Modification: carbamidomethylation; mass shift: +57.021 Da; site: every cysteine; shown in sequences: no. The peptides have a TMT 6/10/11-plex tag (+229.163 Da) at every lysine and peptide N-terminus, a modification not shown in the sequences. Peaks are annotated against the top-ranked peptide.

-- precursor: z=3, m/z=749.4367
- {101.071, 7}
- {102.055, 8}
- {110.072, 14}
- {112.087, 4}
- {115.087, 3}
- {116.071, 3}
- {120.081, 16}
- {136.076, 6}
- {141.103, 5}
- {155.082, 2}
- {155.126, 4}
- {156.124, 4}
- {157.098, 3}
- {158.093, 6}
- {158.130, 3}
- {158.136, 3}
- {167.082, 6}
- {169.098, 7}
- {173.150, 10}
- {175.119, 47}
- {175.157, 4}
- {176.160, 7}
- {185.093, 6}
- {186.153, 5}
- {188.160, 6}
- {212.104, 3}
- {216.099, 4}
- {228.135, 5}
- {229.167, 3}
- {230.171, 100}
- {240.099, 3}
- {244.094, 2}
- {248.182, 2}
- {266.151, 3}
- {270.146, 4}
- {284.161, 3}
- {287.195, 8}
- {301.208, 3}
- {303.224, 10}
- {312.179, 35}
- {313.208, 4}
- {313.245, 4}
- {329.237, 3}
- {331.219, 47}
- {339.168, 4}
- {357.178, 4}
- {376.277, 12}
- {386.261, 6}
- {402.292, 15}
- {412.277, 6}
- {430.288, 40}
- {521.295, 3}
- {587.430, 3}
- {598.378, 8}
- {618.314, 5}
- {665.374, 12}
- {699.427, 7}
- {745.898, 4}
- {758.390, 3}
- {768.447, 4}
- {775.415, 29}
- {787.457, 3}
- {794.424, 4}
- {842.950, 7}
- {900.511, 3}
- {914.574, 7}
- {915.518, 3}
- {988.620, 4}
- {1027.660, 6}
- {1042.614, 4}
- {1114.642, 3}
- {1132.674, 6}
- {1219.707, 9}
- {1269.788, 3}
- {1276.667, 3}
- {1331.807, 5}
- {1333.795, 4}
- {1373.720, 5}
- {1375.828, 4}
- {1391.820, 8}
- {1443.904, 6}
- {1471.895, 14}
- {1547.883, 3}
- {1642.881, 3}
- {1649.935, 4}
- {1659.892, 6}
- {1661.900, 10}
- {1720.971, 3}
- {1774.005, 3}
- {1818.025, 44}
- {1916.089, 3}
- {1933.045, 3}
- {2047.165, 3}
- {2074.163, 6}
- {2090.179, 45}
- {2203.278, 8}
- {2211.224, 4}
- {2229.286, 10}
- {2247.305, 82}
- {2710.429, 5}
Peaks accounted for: 175.119 is y1 +R | 775.415 is y7 | 1132.674 is y8 +K | 1219.707 is y9 +S | 1547.883 is y12 +SQL | 1916.089 is y16 | 331.219 is b1 +T | 430.288 is b2 +V | 598.378 is b4 +PA | 699.427 is b5 +T | 1114.642 is b9 | 1471.895 is b10 +K | 158.093 is y1-NH3 | 758.390 is y7-NH3 | 412.277 is b2-H2O | 768.447 is b6-H2O | 303.224 is a1 | 402.292 is a2 | 1443.904 is a10 | 270.146 is int(PAT) | 357.178 is int(PATS) | 101.071 is immonium Q | 112.087 is immonium R-NH3 | 230.171 is whole tag
Ranking:
1. TVPATSQLSKPGTTMLR 0.99
Modifications: only the fixed ones; Formula: C92[13C]8H174N24[15N]2O29S; Mass error: +0.6 ppm; Explained intensity: 40%; Bonds covered: 8 of 16

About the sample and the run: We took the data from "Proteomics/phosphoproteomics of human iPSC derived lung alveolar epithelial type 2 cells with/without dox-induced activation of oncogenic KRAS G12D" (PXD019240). The origin of the sample is Homo sapiens. Human iPSC-derived alveolar epithelial type 2 cells (iAEC2s) engineered with a doxycycline-inducible oncogenic KRAS G12D cassette were used to model the earliest events of lung adenocarcinoma initiation. Dox-exposed and vehicle-exposed cells were compared by TMT-labelled deep proteomics and phosphoproteomics; all eight samples were pooled in one TMT set, so every run holds both conditions. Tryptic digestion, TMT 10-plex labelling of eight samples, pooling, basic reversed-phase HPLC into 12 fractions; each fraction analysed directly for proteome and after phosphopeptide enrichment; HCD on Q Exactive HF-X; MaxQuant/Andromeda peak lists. Experimental condition: strain: iPSC line with NKX2-1 GFP and SFTPC tdTomato reporters; material: iPSC-derived alveolar epithelial type 2 cells; genotype: doxycycline-inducible KRAS G12D in AAVS1; extract: whole proteome; tmt mix: doxycycline vs vehicle. The digestion used trypsin. Mass spectrometer used: Q Exactive HF-X. Where isotope peaks gave a fragment's charge, it was converted to its singly charged m/z.